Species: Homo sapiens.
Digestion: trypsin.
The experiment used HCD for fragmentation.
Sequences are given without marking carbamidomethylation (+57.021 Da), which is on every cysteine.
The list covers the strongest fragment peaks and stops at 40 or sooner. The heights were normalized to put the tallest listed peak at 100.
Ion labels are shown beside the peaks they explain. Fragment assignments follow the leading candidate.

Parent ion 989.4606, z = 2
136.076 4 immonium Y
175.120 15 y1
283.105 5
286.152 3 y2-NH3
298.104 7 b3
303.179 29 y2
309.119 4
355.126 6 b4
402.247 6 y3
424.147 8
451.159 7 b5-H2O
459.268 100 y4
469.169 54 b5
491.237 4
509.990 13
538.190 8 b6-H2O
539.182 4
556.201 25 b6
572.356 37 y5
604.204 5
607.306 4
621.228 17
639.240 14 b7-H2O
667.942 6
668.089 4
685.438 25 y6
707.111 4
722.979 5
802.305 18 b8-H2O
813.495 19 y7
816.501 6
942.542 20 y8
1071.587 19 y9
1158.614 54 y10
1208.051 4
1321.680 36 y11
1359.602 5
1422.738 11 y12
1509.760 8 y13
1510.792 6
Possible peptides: {"[Gln->pyro-Glu]-QGEGNSTYSEEQLLGVQR": "99%"}
Modifications: cyclisation to pyroglutamate on the N-terminus
Formula: C82H128N24O33
Calculated mass: 1976.9076 Da
Mass error: -0.5 ppm
Bonds covered: 15 of 17
Precursor neutral mass: 1976.907 Da
Stretches of unproven order: Q1-E3